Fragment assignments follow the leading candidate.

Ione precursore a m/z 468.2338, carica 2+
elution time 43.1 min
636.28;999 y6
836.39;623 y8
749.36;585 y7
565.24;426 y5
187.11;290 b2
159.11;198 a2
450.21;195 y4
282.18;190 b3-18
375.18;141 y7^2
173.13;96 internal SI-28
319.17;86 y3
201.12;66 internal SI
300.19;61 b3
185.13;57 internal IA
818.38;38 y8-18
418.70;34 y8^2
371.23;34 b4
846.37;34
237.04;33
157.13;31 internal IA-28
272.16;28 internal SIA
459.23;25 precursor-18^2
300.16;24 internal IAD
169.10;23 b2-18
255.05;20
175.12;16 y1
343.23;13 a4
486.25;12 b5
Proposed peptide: VSIADMGSR
Estimated confidence: very high, 99%
Modified residues: none
Elemental formula: C37H66N12O14S
Calculated monoisotopic mass: 934.4542 Da
Share of listed intensity explained: 98%
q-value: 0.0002
Protein: Pre-mRNA-splicing factor brr2 (brr2, Q9UT24)
Organism: Schizosaccharomyces pombe
Order not shown by the fragments: G7-S8

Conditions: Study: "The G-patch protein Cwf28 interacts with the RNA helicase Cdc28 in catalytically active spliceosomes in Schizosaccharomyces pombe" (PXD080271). In terms of species, the sample is from Schizosaccharomyces pombe. Sample conditions: strain: h- cwf28-TAP::KanMX4; genotype: Cwf28 C-terminally TAP-tagged; material: tandem affinity purification eluate from cells; treatment: bait: Cwf28-TAP; medium: YE + 5S, 32 °C; extract: tandem affinity purification, tryptic digest. For digestion, trypsin was used. The measurements used LTQ Orbitrap Elite as the mass spectrometer and HCD for fragmentation.